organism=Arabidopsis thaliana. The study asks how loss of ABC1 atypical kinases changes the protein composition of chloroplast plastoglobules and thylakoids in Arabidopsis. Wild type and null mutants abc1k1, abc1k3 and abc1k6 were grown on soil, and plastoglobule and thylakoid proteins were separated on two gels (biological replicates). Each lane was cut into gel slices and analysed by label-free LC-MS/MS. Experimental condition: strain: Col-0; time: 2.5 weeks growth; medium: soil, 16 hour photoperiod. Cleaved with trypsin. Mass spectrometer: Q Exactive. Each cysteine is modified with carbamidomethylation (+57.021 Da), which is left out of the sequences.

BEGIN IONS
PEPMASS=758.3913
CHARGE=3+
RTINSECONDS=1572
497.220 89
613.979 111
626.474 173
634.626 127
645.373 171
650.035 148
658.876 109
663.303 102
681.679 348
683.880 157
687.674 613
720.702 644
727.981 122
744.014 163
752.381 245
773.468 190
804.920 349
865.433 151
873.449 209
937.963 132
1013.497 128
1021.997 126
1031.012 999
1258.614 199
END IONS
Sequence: unknown